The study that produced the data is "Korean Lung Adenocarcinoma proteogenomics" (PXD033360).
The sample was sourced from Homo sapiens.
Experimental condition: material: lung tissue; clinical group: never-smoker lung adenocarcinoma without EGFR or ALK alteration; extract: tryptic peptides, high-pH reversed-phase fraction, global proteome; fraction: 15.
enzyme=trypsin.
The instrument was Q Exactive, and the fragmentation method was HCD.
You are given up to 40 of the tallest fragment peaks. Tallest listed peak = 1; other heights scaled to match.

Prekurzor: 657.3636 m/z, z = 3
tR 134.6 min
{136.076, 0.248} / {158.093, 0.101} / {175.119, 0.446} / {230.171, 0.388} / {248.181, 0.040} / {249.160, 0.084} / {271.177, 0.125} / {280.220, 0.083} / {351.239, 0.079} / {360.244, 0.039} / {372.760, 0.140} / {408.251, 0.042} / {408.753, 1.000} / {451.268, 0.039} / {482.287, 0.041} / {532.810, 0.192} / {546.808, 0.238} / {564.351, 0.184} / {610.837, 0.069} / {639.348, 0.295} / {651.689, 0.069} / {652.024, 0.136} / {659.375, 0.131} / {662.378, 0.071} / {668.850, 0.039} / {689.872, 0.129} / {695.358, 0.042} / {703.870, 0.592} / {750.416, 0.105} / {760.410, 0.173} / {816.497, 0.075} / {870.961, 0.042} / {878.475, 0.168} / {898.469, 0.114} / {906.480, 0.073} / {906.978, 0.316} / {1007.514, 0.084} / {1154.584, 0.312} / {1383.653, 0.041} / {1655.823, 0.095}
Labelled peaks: [(175.119, "y1 +R"), (451.268, "y3 +YL"), (564.351, "y4 +L"), (750.416, "y6 +GE"), (878.475, "y7 +Q"), (1007.514, "y8 +E"), (1154.584, "y9 +F"), (1383.653, "y11 +ND"), (351.239, "b2(2+) +[TMT6plex]-K[TMT6plex]N"), (816.497, "b3 +D"), (408.753, "b3(2+)"), (482.287, "b4(2+) +F"), (546.808, "b5(2+) +E"), (610.837, "b6(2+) +Q"), (639.348, "b7(2+) +G"), (703.870, "b8(2+) +E"), (760.410, "b9(2+) +L"), (158.093, "y1-17"), (271.177, "y2-17"), (695.358, "b8-17(2+)"), (651.689, "prec-17(3+)"), (136.076, "imm. Y"), (230.171, "whole tag"), (652.024, "prec-17(3+)+i")]
Candidates: {"[TMT6plex]-K[TMT6plex]NDFEQGELYLR": 0.99}
Calculated monoisotopic mass: 1969.0675 Da | Explained intensity: 76% | Cleavages seen: 10 of 11 | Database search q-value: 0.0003 | From protein: Serine beta-lactamase-like protein LACTB, mitochondrial (LACTB, P83111) | Organism: Homo sapiens